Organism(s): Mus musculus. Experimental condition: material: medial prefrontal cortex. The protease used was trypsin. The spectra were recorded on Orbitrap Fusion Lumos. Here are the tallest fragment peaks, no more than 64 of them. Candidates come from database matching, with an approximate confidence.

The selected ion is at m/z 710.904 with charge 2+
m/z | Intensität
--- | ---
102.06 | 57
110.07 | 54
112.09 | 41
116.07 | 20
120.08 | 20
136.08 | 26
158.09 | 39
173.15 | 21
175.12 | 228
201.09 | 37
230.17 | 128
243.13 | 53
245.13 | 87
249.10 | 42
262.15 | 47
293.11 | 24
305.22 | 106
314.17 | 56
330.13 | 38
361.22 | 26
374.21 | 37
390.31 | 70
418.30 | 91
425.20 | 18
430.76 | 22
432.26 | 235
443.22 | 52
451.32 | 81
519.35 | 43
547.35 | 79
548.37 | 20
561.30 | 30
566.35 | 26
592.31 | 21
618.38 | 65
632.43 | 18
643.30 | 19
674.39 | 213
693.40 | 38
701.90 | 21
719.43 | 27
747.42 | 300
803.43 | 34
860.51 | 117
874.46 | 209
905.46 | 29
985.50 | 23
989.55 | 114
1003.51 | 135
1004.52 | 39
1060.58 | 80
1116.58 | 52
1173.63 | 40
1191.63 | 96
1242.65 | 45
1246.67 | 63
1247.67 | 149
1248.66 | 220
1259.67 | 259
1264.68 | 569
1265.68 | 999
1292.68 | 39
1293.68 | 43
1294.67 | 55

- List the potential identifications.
  [TMTpro]-LEAELEAVSR (prob. 99%)

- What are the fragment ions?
  747.42 b4 | 432.26 y4 | 175.12 y1 | 674.39 y6 | 874.46 y8 | 1003.51 y9 | 860.51 b5 | 989.55 b6 | 305.22 whole tag | 418.30 b1 | 245.13 y2-NH3 | 1060.58 b7 | 547.35 b2 | 390.31 a1 | 618.38 b3 | 102.06 immonium E | 314.17 internal AEL | 443.22 internal EAEL | 262.15 y2 | 519.35 a2 | 112.09 immonium R-NH3 | 158.09 y1-NH3 | 330.13 internal EAE | 803.43 y7 | 561.30 y5 | 719.43 a4 | 361.22 y3 | 985.50 y9-H2O | 701.90 parent-H2O²⁺

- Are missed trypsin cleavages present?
  Zero.

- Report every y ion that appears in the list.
  y1, y2, y3, y4, y5, y6, y7, y8 and y9.

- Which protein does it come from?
  CAP-Gly domain-containing linker protein 2 (Clip2, Q9Z0H8), residues 878 to 887; it is shared, with other genes numbering 1.

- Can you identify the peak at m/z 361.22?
  The signal at m/z 361.22 is annotated y3: the last 3 residues (VSR), charge 1+.